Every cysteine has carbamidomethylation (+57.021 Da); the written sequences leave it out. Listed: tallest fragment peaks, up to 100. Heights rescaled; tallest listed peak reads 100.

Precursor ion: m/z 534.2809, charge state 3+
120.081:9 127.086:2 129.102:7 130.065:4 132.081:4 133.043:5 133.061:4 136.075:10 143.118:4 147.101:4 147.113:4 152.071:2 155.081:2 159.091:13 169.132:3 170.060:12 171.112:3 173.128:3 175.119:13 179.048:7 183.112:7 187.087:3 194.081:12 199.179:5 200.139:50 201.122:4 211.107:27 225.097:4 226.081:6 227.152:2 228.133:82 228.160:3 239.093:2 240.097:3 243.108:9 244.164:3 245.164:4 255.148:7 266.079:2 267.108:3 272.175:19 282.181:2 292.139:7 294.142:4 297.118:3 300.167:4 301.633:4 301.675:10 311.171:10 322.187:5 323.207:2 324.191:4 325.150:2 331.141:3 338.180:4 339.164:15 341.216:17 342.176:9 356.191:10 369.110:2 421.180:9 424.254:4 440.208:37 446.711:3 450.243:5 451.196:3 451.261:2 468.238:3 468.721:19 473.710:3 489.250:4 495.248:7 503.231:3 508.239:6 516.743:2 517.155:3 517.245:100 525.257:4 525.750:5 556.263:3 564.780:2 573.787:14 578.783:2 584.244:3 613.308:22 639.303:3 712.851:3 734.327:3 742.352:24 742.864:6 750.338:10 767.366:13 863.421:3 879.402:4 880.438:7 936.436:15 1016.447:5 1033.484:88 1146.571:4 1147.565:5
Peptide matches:
1) VQNLLPGHEYQFR [99%]
Formula: C73H109N21O20
Monoisotopic mass: 1599.8158 Da
Mass error: +3.2 ppm
Explained intensity: 66%
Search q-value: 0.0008
Organism: Mus musculus
Stretches of unproven order: V1-Q2
Interpreted peaks: immonium F at 120.081, int PG-CO at 127.086, immonium Y at 136.075, int PG at 155.081, y1 at 175.119, a2 at 200.139, b2-NH3 at 211.107, b2 at 228.133, int QN at 243.108, int HE at 267.108, int PGH at 292.139, y2 at 322.187, b3-NH3 at 325.150, int NLL at 341.216, b3 at 342.176, int QNL at 356.191, int PGHE at 421.180, y6^2 at 440.208, y3 at 450.243, y7^2 at 468.721, y8-H2O^2 at 508.239, y8^2 at 517.245, y9-H2O^2 at 564.780, y9^2 at 573.787, int PGHEY at 584.244, y4 at 613.308, y5 at 742.352, y12-NH3^2 at 742.864, y6 at 879.402, y7 at 936.436, y8-NH3 at 1016.447, y8 at 1033.484, y9 at 1146.571, y9+i at 1147.565

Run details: The specimen is from Mus musculus. Recorded for this sample: material: prostate tissue small extracellular vesicles; extract: ultracentrifugation with iodixanol density cushion. Protease: trypsin. Fragmentation: HCD; instrument: Q Exactive HF.